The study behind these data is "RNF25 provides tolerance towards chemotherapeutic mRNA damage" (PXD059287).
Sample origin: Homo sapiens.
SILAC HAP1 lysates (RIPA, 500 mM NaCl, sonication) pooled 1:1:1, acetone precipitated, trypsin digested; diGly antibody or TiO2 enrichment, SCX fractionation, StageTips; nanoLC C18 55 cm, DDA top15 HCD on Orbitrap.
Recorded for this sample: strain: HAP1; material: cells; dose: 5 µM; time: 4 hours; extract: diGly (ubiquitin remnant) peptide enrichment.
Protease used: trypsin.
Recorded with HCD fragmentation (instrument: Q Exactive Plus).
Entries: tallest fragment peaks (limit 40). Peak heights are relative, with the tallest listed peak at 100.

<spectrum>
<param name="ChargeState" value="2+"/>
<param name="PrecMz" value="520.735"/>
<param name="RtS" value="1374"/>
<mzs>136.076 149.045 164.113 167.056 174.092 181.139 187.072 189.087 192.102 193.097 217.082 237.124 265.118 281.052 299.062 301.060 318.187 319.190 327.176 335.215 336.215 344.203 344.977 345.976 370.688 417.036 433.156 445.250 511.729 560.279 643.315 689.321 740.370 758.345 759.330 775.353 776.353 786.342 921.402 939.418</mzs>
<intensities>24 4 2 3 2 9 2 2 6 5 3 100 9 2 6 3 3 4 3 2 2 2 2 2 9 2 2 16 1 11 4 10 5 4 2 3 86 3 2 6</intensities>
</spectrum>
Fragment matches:
m/z 237.124: a2
m/z 776.353: y6
m/z 136.076: Imm-Y
m/z 445.250: y3
m/z 560.279: y4
m/z 689.321: y5
m/z 265.118: b2
m/z 181.139: y1
m/z 939.418: y7
m/z 758.345: y6-H2O
m/z 327.176: y2-NH3
m/z 217.082: internal SE
m/z 759.330: y6-NH3
m/z 189.087: internal SE-CO
m/z 344.203: y2
m/z 433.156: internal SEDT
m/z 164.113: y1-NH3
m/z 921.402: y7-H2O
m/z 511.729: precursor-H2O++
Potential peptides:
#1 TYSEDTYR[Label:13C(6)] [0.99]
Molecular formula: C38[13C]6H63N11O18 | Monoisotopic mass: 1039.4554 Da | Matched intensity: 80% | Taxon: Homo sapiens | Neutral mass: 1039.455 Da | Order not fixed by the main ion series: none